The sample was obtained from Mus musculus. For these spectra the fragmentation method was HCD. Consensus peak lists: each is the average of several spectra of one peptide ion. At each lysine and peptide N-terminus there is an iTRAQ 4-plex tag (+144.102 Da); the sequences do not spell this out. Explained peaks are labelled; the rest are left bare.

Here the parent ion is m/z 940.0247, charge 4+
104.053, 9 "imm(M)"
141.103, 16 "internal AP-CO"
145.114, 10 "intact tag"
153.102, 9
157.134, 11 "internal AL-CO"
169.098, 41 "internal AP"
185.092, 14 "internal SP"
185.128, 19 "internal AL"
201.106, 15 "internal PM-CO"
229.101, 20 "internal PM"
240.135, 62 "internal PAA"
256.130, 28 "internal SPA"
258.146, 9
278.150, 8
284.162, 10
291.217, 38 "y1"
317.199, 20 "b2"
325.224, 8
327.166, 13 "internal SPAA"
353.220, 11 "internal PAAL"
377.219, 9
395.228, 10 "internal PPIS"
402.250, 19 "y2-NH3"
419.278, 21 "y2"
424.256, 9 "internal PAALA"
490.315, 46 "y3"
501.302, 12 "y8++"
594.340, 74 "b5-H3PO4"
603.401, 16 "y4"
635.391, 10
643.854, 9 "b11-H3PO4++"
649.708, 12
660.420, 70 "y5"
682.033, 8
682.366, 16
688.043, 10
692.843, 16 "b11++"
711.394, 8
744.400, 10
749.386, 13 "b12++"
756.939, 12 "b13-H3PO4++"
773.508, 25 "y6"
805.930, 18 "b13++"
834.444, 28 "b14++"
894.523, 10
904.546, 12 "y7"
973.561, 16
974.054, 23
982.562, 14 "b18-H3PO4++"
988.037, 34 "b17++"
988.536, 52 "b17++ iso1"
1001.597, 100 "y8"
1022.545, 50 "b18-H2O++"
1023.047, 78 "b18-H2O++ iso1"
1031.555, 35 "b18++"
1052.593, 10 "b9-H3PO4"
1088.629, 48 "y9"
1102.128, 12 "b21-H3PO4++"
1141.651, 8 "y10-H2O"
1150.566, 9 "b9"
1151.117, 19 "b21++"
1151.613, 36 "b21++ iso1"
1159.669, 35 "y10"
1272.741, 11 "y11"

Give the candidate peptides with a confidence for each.
  TAPPT[Phospho]PTFLPHLIGPPISPAALALASPMIGLAQK	0.90
  TAPPTPT[Phospho]FLPHLIGPPISPAALALASPMIGLAQK	0.10
The fragments leave the site open.

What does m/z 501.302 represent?
The annotation at m/z 501.302 is y8++, which stands for the last 8 residues (PMIGLAQK), charge 2+.

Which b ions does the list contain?
b2, b9, b11, b12, b13, b14, b17, b18 and b21.